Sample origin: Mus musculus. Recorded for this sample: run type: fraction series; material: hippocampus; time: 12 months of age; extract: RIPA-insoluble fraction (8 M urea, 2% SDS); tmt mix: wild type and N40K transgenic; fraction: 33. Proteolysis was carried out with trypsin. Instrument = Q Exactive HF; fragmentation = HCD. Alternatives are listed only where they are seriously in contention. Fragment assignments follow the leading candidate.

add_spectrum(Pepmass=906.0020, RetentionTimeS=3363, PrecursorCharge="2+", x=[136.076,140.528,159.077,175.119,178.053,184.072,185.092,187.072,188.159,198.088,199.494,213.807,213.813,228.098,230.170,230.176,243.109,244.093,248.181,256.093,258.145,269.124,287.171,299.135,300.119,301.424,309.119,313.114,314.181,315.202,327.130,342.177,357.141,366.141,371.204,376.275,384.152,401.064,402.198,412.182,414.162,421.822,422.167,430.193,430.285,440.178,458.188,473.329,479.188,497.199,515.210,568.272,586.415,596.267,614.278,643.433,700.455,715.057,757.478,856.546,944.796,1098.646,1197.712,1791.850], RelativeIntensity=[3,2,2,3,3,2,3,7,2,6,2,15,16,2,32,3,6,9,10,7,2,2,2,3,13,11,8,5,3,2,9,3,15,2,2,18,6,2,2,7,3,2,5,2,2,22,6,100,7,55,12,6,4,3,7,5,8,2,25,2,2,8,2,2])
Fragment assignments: 376.275 [y1], 473.329 [y2], 586.415 [y3], 643.433 [y4], 700.455 [y5], 757.478 [y6], 856.546 [y7], 1098.646 [y11], 1197.712 [y12], 185.092 [b2], 300.119 [b3], 357.141 [b4], 458.188 [b5], 515.210 [b6], 614.278 [b7], 440.178 [b5-H2O], 497.199 [b6-H2O], 596.267 [b7-H2O], 430.193 [a5], 159.077 [int GT], 187.072 [int AD], 243.109 [int GGGA], 244.093 [int ADG], 258.145 [int TGV], 230.170 [cleaved tag]
Putative peptide: (ac)-AADGTGVVGGGAVGGGLPK(tmt)
Chance of being right: 99%
Monoisotopic mass: 1809.9788 Da; Share of listed intensity explained: 68%; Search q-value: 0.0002; Residues the ladder does not order: A1-A2, G9-A12